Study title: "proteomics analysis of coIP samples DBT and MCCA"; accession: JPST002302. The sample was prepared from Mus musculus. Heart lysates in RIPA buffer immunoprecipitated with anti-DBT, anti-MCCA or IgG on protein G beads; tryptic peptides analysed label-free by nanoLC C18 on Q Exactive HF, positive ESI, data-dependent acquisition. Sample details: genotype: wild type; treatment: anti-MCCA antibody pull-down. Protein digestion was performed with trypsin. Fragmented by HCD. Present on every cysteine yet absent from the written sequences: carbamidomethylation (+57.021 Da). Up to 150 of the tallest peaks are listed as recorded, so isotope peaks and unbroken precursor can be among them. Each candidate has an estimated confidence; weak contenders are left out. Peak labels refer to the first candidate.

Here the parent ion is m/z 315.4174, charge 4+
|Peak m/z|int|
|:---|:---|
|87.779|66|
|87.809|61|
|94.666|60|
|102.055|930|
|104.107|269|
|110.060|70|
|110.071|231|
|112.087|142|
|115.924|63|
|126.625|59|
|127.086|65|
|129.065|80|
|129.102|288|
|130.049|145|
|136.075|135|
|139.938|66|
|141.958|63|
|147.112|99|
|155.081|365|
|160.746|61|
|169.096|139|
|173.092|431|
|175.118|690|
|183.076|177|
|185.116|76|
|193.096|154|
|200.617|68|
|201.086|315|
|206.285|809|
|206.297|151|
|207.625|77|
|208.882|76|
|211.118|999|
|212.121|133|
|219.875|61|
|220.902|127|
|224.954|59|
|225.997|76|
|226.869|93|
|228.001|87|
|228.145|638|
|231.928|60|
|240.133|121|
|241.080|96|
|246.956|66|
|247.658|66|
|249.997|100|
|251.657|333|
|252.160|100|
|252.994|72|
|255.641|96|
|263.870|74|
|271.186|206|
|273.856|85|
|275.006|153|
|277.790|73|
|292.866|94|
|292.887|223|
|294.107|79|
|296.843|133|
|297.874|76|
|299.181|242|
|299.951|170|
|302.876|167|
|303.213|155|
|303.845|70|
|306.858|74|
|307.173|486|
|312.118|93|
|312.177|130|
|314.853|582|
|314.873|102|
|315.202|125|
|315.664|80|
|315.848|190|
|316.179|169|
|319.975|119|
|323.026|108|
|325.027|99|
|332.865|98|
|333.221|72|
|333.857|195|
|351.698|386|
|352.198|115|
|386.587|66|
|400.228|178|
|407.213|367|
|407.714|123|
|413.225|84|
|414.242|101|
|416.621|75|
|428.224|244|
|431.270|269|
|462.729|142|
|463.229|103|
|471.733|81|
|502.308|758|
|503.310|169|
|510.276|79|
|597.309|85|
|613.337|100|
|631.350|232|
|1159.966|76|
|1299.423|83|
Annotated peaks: y1 (175.118) | y3 (431.270) | y4 (502.308) | y4^2 (251.657) | y5 (631.350) | y6^2 (351.698) | b2 (228.145) | b3 (299.181) | b4 (428.224) | y3-NH3 (414.242) | y3-NH3^2 (207.625) | y5-H2O (613.337) | y5-H2O^2 (307.173) | y7-H2O^2 (407.213) | y8-H2O^2 (471.733) | a3 (271.186) | a4 (400.228) | E immonium (102.055) | R-NH3 immonium (112.087) | y4^2+i (252.160) | y6^2+i (352.198) | y7-H2O^2+i (407.714) | y4+i (503.310)
Potential peptides: {"ARAEEAEAQKR": 0.99}
Theoretical neutral mass: 1257.6426 Da | Matched intensity: 38% | From protein: Plectin (Plec, Q9QXS1) | Position in protein: 1625-1635 | Taxon: Mus musculus | Precursor neutral mass: 1257.640 Da | Order taken from the database: A1-R2, Q9-K10